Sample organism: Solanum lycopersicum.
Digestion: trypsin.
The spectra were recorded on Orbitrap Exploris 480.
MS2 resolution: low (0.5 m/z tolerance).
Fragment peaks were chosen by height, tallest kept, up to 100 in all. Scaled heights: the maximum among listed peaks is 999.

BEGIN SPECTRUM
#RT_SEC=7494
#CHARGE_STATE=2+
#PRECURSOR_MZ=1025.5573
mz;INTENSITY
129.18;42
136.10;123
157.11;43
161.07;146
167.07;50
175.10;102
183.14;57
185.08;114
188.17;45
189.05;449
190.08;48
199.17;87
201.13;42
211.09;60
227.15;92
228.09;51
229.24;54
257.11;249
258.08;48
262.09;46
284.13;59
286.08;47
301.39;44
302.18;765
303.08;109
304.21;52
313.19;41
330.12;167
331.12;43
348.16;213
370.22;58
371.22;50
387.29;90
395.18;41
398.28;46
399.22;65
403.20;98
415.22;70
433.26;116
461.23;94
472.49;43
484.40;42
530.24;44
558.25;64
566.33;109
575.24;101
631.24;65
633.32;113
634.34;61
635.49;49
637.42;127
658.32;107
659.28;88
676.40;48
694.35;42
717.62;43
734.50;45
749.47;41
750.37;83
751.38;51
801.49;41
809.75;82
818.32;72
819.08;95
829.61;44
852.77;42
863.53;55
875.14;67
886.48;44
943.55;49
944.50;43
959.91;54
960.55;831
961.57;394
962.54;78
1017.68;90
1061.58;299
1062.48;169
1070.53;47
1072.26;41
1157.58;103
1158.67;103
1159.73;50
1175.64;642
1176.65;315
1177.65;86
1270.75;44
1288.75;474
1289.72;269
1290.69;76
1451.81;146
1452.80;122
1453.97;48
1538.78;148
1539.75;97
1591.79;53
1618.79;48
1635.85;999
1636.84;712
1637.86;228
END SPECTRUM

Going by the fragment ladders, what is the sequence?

The precursor is at m/z 1025.5573, its charge is 2+, and its neutral mass is 2049.100 Da.

Start at 19.018 (water plus a proton) and follow the y series from the C-terminus:
y1 175.10: +156.08 = R
y2 304.21: +129.11 = E
y3 403.20: +98.99 = V
y4 566.33: +163.13 = Y
y5 637.42: +71.09 = A
y6 750.37: +112.95 = L/I
y7 863.53: +113.16 = L/I
y8 960.55: +97.02 = P
y9 1061.58: +101.03 = T
y10 1175.64: +114.06 = N
y11 1288.75: +113.11 = L/I
y12 1451.81: +163.06 = Y
y13 1538.78: +86.97 = S
y14 1635.85: +97.07 = P
From the last y ion to the whole peptide (MH+): 414.26 = a gap of unknown composition

b ladder, starting at 1.007 for a proton, read from the N-terminus:
b2 189.05: +188.04 = possibly G + M, or S + T (order not shown)
b3 302.18: +113.13 = L/I
b4 415.22: +113.04 = L/I

These steps get as far as {188.04}LLPSYLNTPLLAYVER, leaving the gaps open. Leu and Ile weigh the same, so both are written L.

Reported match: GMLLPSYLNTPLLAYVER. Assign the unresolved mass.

188.04 = GM (calculated 188.062)
Peptide mass: 2049.097 Da (calculated).

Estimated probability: 99%
Peak assignments: y1 at 175.10, y2 at 304.21, y3 at 403.20, y4 at 566.33, y5 at 637.42, y6 at 750.37, y7 at 863.53, y8 at 960.55, y9 at 1061.58, y10 at 1175.64, y11 at 1288.75, y12 at 1451.81, y13 at 1538.78, y14 at 1635.85, y15++ at 875.14, b2 at 189.05, b3 at 302.18, b4 at 415.22, y1-H2O at 157.11, y2-H2O at 286.08, y8-NH3 at 943.55, y10-H2O at 1157.58, y11-H2O at 1270.75, y14-NH3 at 1618.79, b3-H2O at 284.13, a2 at 161.07, a4 at 387.29, a5 at 484.40, a7 at 734.50, imm Y at 136.10, y6 13C at 751.38, y8 13C at 961.57, y9 13C at 1062.48, y10 13C at 1176.65, y11 13C at 1289.72, y12 13C at 1452.80, y13 13C at 1539.75, y14 13C at 1636.84